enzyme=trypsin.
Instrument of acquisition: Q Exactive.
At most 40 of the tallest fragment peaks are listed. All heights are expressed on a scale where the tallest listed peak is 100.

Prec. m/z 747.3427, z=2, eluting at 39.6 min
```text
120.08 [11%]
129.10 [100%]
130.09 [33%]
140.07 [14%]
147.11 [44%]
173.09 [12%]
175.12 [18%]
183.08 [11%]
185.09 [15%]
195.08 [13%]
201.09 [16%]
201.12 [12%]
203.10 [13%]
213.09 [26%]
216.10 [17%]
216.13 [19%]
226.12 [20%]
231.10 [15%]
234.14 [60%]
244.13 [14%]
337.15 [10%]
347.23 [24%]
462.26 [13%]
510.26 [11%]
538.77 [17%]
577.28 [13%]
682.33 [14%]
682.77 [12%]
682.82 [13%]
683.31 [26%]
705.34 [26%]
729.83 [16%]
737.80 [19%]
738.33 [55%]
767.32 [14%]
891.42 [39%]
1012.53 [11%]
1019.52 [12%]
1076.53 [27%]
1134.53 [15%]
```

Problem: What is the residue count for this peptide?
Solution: 12 residues.

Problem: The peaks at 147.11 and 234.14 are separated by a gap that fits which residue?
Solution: The peaks are 87.03 apart, matching serine (S) with residue mass 87.03.

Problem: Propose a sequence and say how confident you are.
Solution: ETEDKWQDDLSK [high]

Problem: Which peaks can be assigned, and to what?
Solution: 129.10 is y1-H2O, 234.14 is y2, 738.33 is precursor-H2O 2+, 147.11 is y1, 891.42 is y7, 130.09 is y1-NH3, 213.09 is b2-H2O, 705.34 is y6, 347.23 is y3, 216.13 is y2-H2O, 231.10 is b2, 1134.53 is y9, 244.13 is DK internal, 462.26 is y4, 203.10 is a2, 682.82 is y11 2+, 577.28 is y5, 201.12 is LS internal, 1019.52 is y8, 510.26 is y8 2+

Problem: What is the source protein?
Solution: Ubiquitin C-terminal hydrolase L3 (LMO7, A0A671UZP1), residues 343 to 354.

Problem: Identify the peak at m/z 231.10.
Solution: The ion at m/z 231.10 is b2, corresponding to the first 2 residues (ET), charge 1+.

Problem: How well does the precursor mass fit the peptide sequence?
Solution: The theoretical value, m/z 747.3414, yields a relative error of +1.8 ppm.